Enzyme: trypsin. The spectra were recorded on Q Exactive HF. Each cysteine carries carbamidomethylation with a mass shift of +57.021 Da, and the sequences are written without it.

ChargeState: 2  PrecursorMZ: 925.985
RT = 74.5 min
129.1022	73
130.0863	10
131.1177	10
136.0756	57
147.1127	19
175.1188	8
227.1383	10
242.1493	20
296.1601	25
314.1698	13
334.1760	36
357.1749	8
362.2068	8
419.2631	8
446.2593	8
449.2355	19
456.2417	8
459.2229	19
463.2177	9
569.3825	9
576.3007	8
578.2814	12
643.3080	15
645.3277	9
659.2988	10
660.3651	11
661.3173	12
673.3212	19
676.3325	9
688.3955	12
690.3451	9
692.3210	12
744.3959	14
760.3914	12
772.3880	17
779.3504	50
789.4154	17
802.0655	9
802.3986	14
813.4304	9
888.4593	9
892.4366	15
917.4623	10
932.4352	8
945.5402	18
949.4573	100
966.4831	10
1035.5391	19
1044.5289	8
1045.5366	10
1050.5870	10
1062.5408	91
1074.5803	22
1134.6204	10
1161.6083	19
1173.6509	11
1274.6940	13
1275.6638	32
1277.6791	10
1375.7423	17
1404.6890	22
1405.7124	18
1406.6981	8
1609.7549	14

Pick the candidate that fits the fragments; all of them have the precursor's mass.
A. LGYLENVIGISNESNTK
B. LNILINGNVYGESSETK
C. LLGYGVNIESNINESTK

Answer: A (LGYLENVIGISNESNTK).

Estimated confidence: 0.90
Ion assignments: y1-H2O at 129.1022 | y1-NH3 at 130.0863 | immonium Y at 136.0756 | y1 at 147.1127 | b3 at 334.1760 | int(LEN) at 357.1749 | y3 at 362.2068 | y4 at 449.2355 | int(LENV) at 456.2417 | int(GYLE) at 463.2177 | b5 at 576.3007 | y5 at 578.2814 | b6-NH3 at 673.3212 | b6 at 690.3451 | y6 at 692.3210 | b7-NH3 at 772.3880 | y7 at 779.3504 | b7 at 789.4154 | y8 at 892.4366 | p-NH3²⁺ at 917.4623 | y9-NH3 at 932.4352 | y9 at 949.4573 | y10-H2O at 1044.5289 | y10 at 1062.5408 | y11 at 1161.6083 | y12 at 1275.6638 | y13 at 1404.6890